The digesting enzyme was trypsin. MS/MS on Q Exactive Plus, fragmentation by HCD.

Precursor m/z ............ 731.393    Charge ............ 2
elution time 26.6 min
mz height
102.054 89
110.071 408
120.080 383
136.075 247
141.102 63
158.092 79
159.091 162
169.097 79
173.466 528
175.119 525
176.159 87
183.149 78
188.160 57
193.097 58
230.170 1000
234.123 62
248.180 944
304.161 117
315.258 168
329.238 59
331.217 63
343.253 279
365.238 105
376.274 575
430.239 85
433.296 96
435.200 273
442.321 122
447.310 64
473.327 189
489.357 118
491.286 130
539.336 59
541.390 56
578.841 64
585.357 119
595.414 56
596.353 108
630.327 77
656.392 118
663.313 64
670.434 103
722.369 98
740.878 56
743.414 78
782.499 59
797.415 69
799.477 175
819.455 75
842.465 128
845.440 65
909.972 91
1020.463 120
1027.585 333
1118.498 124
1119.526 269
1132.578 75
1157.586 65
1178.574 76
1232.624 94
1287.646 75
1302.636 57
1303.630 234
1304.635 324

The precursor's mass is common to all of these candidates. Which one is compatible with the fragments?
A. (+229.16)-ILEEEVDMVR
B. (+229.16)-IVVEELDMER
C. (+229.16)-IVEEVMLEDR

The answer is B. b and y ion matches: 4 for A, 12 for B and 8 for C.

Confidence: 0.99
Labelled peaks:
175.119  y1
304.161  y2
435.200  y3
663.313  y5
1020.463  y8
1119.526  y9
343.253  b1
442.321  b2
541.390  b3
670.434  b4
799.477  b5
1027.585  b7
158.092  y1-NH3
315.258  a1
102.054  imm. E
230.170  cleaved tag